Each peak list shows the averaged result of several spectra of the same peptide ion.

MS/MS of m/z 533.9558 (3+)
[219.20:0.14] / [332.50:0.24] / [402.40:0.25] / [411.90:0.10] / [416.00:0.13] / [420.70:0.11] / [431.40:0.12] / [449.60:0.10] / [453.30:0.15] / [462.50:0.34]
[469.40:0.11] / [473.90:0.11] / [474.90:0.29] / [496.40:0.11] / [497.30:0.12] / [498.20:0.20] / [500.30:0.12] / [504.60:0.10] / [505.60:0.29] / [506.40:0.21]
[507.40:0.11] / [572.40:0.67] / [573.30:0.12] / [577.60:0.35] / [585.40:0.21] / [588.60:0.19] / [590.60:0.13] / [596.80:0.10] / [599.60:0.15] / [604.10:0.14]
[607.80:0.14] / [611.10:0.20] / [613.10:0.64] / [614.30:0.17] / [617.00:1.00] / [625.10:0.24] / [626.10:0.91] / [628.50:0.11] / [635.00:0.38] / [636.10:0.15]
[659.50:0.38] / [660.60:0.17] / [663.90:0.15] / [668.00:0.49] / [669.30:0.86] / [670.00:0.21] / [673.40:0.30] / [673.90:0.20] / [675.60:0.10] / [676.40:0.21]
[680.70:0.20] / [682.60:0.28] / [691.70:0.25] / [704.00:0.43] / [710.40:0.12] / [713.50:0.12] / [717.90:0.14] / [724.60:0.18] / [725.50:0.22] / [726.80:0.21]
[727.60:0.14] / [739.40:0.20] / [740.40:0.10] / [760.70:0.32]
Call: FAIPYFTTSGIQVR - 99%
Elemental formula: C76H114N18O20
Theoretical neutral mass: 1598.8457 Da
Intensity explained: 23%
Bond coverage: 8 of 13
Protein: AP-1 complex subunit mu-1 (apm1, Q9HFE5)
Residues: 382-395
Protein's organism: Schizosaccharomyces pombe
Order not shown by the fragments: F1-A2, P4-F6, G10-I11, Q12-V13
Fragment assignments: y5 at 572.40; y6 at 659.50; y11^2 at 635.00; b8-H2O^2 at 462.50; y7 at 760.70; y12^2 at 691.70; y3 at 402.40; b6 at 739.40; y6 iso1 at 660.60; b2 at 219.20; y5 iso1 at 573.30; b13^2 at 713.50; y8^2 at 431.40; b6 iso1 at 740.40

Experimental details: The sample comes from Schizosaccharomyces pombe. Note that fragmentation was by CID. Low-resolution MS/MS; allow 0.5 m/z on fragment masses.